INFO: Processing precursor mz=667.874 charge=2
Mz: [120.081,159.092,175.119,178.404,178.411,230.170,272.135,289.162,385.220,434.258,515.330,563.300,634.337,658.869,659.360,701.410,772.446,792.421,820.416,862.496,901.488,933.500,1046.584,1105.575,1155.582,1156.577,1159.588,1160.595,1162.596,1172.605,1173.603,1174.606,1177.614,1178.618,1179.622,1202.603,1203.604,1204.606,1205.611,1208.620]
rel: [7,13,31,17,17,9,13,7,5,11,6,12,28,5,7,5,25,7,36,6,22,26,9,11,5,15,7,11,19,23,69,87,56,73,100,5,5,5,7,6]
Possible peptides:
1) [+304.2071]-EEAWLLNR - very strong, 99%
Modified residues: a TMTpro tag on the N-terminus | Molecular formula: C54[13C]7H96N14[15N]2O17 | Intensity explained: 32% | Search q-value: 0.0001 | From protein: Centrosomal protein of 131 kDa (CEP131, Q9UPN4) | Residues: 877-884 | Taxon: Homo sapiens | Observed mass: 1333.733 Da | Order not shown by the fragments: none
Peak assignments:
* 175.12 = y1
* 289.16 = y2
* 515.33 = y4
* 701.41 = y5
* 772.45 = y6
* 901.49 = y7
* 434.26 = b1
* 563.30 = b2
* 634.34 = b3
* 820.42 = b4
* 933.50 = b5
* 1046.58 = b6
* 272.14 = y2-NH3
* 385.22 = y3-NH3
* 792.42 = a4
* 658.87 = p-H2O 2+
* 659.36 = p-NH3 2+
* 159.09 = immonium W

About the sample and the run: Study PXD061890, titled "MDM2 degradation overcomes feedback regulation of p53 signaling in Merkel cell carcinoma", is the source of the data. The sample was obtained from Homo sapiens. Digest: trypsin. The mass spectrometer used was Orbitrap Fusion Lumos, with HCD as the fragmentation method.